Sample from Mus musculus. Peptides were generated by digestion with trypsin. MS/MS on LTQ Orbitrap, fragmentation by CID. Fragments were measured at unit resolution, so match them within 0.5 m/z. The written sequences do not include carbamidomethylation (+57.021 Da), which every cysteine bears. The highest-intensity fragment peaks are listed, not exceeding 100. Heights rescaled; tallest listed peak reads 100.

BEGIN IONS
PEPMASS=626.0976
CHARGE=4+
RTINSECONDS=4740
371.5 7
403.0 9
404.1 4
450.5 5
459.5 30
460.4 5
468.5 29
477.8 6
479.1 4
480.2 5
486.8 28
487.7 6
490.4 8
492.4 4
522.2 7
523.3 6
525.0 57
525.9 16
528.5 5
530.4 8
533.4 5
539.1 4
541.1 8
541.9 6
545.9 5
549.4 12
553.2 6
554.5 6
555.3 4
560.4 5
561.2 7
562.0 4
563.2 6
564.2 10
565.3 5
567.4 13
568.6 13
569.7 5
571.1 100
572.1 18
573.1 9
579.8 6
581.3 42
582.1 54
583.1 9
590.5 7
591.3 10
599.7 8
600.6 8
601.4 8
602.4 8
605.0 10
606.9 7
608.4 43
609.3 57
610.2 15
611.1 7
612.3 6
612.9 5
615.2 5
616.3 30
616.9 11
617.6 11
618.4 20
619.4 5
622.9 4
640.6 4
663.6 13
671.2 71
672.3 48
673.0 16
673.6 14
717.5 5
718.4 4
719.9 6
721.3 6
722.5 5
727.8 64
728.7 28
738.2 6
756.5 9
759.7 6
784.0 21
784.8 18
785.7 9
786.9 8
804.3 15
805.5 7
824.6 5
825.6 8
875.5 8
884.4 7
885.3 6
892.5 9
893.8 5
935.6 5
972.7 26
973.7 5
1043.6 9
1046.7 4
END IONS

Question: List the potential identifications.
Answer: HAAQELATLLLSLPAPASVQQQSK
Reliability: firm, 98%
Not ruled out: -

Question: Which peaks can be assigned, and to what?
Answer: 403.0: y_7 2+ or b_8-H2O 2+; 468.5: b_9 2+; 486.8: y_9 2+; 490.4: y_4; 525.0: b_10 2+; 571.1: y_11 2+; 581.3: b_11 2+; 618.4: y_5; 619.4: y_5 iso1; 671.2: y_13 2+; 717.5: y_6; 727.8: y_14 2+; 756.5: b_15-H2O 2+; 784.0: y_15 2+; 804.3: y_7; 805.5: y_7 iso1; 875.5: y_8; 935.6: b_9; 972.7: y_9; 973.7: y_9 iso1; 1043.6: y_10

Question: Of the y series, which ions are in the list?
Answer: y4, y5, y6, y7, y8, y9, y10, y11, y13, y14 and y15.

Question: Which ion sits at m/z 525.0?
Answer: The ion observed at m/z 525.0 is b_10 2+. It represents the first 10 residues (HAAQELATLL), charge 2+.